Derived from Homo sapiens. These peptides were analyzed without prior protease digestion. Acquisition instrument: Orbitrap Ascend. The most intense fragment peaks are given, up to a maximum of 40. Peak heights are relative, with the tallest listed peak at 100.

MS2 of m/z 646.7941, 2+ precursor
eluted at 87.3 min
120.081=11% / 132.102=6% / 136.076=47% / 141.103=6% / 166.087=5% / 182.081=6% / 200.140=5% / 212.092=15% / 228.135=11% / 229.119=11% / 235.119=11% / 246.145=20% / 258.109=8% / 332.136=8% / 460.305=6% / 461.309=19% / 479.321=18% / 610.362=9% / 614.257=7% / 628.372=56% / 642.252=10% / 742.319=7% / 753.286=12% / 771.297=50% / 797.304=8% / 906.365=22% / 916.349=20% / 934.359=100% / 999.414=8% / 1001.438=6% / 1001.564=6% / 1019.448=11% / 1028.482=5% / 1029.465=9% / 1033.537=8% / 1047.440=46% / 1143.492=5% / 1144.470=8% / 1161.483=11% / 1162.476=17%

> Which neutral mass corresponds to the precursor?
Neutral mass = 2 × (m/z − 1.00728) = 1291.574 Da.

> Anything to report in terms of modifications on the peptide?
No, none to report.

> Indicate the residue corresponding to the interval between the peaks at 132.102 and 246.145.
The step is 114.043; asparagine (N) has residue mass 114.043 and matches it.

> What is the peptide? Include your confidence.
HPDYEEYINL
Match confidence: 0.99

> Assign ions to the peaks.
132.102 y1, 136.076 Imm-Y, 228.135 y2-H2O, 229.119 y2-NH3, 235.119 b2, 246.145 y2, 332.136 b3-H2O, 614.257 a5, 642.252 b5, 753.286 b6-H2O, 771.297 b6, 797.304 PDYEEY internal, 906.365 a7, 916.349 b7-H2O, 934.359 b7, 1019.448 a8, 1047.440 b8, 1161.483 b9

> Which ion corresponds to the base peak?
The ion b7 gives the peak at m/z 934.359; it corresponds to the first 7 residues (HPDYEEY), charge 1+.

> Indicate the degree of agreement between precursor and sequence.
The theoretical m/z is 646.7933, which gives an error of +1.2 ppm.